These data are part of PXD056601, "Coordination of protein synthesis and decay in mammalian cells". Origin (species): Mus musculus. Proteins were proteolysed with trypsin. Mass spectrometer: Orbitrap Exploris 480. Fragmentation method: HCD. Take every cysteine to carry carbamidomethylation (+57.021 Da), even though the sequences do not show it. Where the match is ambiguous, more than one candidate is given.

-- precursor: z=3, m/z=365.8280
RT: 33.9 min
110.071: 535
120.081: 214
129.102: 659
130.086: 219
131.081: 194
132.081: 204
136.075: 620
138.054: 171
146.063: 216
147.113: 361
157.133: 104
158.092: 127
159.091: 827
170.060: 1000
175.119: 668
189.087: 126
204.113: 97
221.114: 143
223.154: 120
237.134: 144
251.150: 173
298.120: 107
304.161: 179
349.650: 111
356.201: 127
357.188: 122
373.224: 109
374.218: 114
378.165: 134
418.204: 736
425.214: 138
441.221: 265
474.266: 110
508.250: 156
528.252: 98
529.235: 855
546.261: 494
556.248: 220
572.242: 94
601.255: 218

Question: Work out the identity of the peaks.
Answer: 175.119 (y1 +R), 304.161 (y2 +E), 441.221 (y3 +H), 221.114 (y3^2+), 601.255 (y4 +C), 158.092 (y1-NH3), 110.071 (immonium H), 136.075 (immonium Y)

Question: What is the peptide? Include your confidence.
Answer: YIAM(+15.99)CHER
Posterior probability: 99%
Other contenders: nothing close

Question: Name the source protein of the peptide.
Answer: DNA replication licensing factor MCM7 (Mcm7, Q61881), residues 562 to 569.

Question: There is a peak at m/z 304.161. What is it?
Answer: The ion at m/z 304.161 is y2, corresponding to the last 2 residues (ER), charge 1+.

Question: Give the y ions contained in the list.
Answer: y1, y2, y3 and y4.